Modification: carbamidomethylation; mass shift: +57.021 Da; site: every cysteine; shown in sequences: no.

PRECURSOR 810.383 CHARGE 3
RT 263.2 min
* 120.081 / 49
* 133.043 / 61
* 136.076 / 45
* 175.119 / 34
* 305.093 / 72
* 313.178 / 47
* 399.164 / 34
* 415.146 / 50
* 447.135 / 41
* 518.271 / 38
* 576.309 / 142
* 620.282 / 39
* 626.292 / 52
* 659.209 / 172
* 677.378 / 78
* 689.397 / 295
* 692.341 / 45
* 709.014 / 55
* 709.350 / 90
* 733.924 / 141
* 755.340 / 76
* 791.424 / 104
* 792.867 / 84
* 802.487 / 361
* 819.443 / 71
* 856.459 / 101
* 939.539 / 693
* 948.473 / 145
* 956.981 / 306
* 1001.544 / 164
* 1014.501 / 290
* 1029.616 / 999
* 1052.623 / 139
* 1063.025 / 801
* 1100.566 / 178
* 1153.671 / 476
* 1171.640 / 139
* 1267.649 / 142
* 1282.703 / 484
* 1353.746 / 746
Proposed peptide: SGCPDSDEDIAETLHLINSISR, firm, 99%
Chemical formula: C99H161N29O40S
Explained intensity: 68%
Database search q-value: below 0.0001
Measured neutral mass: 2428.127 Da
Order taken from the database: S1-C3, S6-E8, N18-S21
Interpreted peaks: y19++ at 1063.025, y12 at 1353.746, y8 at 939.539, y11 at 1282.703, y10 at 1153.671, y7 at 802.487, y17++ at 956.981, y6 at 689.397, y18++ at 1014.501, y17-NH3++ at 948.473, y5 at 576.309, y13++ at 733.924, y9 at 1052.623, y14++ at 791.424, y12++ at 677.378, b3 at 305.093, imm C(cam) at 133.043, internal-PDSD at 415.146, internal-DSDE at 447.135, y1 at 175.119

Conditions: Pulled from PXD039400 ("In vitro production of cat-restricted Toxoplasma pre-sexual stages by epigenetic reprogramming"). The study's record names Homo sapiens and Toxoplasma gondii RH. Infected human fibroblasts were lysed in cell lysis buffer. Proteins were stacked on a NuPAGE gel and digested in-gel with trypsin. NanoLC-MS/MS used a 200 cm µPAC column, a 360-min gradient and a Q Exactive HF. The sample: strain: RH AP2XII-1 mAID / AP2XI-2 mAID; material: infected human foreskin fibroblast cells; genotype: AP2XII-1 and AP2XI-2 conditional double knockdown (auxin-inducible degron); treatment: indole-3-acetic acid (AP2 depletion); time: 48 h; medium: DMEM with 10% fetal bovine serum. Peptides were generated by digestion with trypsin. The spectra were recorded on Q Exactive HF.